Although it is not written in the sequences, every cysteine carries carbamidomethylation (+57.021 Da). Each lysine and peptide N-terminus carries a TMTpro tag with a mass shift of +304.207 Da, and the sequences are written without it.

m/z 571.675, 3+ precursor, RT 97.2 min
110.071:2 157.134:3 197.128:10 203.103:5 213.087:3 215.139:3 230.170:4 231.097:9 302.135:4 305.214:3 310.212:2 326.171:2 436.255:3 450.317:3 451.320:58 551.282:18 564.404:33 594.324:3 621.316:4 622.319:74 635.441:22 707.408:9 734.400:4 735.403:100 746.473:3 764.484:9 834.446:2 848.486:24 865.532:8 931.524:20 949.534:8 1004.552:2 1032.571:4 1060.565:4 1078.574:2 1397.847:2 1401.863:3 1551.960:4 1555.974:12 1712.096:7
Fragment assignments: [(735.403, "b4"), (622.319, "b3"), (451.320, "y1"), (564.404, "y2"), (848.486, "b5"), (635.441, "y3"), (931.524, "b6-H2O"), (551.282, "b2"), (197.128, "int LT-H2O"), (231.097, "int TE"), (707.408, "a4"), (764.484, "y4"), (949.534, "b6"), (865.532, "y5"), (203.103, "int TE-CO"), (302.135, "int TEA"), (1060.565, "b7-H2O"), (305.214, "cleaved tag"), (215.139, "int LT"), (436.255, "b1"), (213.087, "int TE-H2O"), (594.324, "a3"), (746.473, "y4-H2O"), (1078.574, "b7")]
Potential peptides: {"MDAILTEAIK": 0.99}
Formula: C64[13C]14H135N13[15N]4O22S; Explained intensity: 88%; Backbone bonds with an ion: 9 of 9; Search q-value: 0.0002; Protein: Heterochromatin protein 1-binding protein 3 (Hp1bp3, Q6P747); Precursor neutral mass: 1712.003 Da; Residues whose order the peaks leave open: none

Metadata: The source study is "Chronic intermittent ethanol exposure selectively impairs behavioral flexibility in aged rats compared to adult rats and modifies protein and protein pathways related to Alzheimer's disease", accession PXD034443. Sample origin: Rattus norvegicus. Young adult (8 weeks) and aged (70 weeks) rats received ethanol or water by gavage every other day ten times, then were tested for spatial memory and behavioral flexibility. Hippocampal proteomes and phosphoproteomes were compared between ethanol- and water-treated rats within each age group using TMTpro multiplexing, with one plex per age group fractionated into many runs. Conditions of this sample: material: hippocampus; time: young adult (8 weeks old at start); tmt mix: ethanol gavage and water gavage rats; fraction: 7. Protein cleavage by trypsin. Measurements were performed with Q Exactive HF as the instrument.